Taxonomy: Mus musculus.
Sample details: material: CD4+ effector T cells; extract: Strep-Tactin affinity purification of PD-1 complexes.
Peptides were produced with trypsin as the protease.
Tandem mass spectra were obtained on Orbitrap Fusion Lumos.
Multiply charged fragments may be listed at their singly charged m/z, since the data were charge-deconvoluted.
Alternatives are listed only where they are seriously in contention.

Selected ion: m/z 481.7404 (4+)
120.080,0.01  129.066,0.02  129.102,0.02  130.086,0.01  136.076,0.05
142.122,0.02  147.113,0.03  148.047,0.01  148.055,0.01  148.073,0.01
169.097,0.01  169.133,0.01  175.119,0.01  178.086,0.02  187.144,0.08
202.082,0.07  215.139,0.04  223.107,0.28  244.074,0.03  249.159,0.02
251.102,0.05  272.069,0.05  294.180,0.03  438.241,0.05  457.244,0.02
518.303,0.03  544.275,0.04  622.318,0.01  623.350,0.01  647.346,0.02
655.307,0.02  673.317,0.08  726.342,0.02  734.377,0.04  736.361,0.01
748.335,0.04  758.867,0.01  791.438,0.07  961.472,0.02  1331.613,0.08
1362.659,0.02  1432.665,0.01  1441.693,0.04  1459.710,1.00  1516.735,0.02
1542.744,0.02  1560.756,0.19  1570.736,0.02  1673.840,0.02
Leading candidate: SYLTPVRDEESESQRK - 99%
Chemical formula: C80H130N24O31 | Calculated monoisotopic mass: 1922.9334 Da | Mass error: -0.5 ppm | Residues whose order the peaks leave open: S1-Y2, V6-E10, S13-R15
Annotated peaks: y1-H2O = 129.102, y1-NH3 = 130.086, immonium Y = 136.076, y1 = 147.113, int. LT-CO = 187.144, int. LT = 215.139, a2 = 223.107, b2 = 251.102, y4 = 518.303, b5-H2O = 544.275, y5 = 647.346, y11-NH3++ = 673.317, int. PVRDEE = 726.342, y6 = 734.377, y11 = 1362.659, y12-H2O = 1441.693, y12 = 1459.710, y13-H2O = 1542.744, y13 = 1560.756, y14 = 1673.840